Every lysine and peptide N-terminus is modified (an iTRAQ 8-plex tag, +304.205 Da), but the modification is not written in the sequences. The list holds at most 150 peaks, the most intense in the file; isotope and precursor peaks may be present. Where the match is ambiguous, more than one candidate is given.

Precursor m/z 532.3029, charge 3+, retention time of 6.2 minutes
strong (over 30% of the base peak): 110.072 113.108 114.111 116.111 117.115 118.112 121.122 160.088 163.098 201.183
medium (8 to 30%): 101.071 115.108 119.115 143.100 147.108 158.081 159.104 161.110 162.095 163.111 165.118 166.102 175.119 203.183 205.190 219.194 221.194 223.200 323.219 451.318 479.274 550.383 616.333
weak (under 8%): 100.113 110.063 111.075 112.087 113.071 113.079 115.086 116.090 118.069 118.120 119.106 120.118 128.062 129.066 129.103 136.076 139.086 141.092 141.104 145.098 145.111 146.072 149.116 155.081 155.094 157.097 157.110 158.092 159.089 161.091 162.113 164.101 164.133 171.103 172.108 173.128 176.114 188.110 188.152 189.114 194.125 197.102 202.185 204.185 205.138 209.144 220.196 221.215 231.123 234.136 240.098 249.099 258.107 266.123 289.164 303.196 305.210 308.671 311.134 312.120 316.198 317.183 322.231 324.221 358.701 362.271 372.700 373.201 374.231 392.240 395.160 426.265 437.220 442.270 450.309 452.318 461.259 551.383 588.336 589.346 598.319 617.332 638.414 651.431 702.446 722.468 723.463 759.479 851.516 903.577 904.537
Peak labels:
mz,ion
101.07,imm Q
110.07,imm H
111.08,imm H M+1
113.11,reporter ion
114.11,reporter ion
115.11,reporter ion
116.11,reporter ion
117.12,reporter ion
118.11,reporter ion
118.12,reporter ion
119.11,reporter ion
119.12,reporter ion
120.12,reporter ion
121.12,reporter ion
305.21,whole tag
308.67,b3^2
372.70,b4^2
373.20,b4^2 M+1
392.24,b1
426.27,y5^2
437.22,b5^2
451.32,y1
452.32,y1 M+1
461.26,b2-18
479.27,b2
550.38,y2
551.38,y2 M+1
588.34,a3
598.32,b3-18
616.33,b3
617.33,b3 M+1
651.43,y3
722.47,y4
851.52,y5
Proposed sequence: SSHQEATVK
Confidence in the match: high, 99%
Also possible: none
Elemental formula: C54[13C]14H115N19[15N]2O22; Mass error: -4.2 ppm; Bonds covered: 8 of 8; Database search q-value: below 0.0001; Source protein: hexokinase (A0A3Q1FQF1); Location: 502-510

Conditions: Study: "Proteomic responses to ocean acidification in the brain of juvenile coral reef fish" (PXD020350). Sample organism: Acanthochromis polyacanthus. Recorded for this sample: material: whole brain; time: juvenile, 5 weeks old; extract: protein, tryptic peptides, SCX fractionated; mixed channels: control and elevated CO2 (short-term, long-term, inter-generational) for sensitive and tolerant parental phenotypes. The digesting enzyme was trypsin. Instrument for these spectra: Q Exactive HF.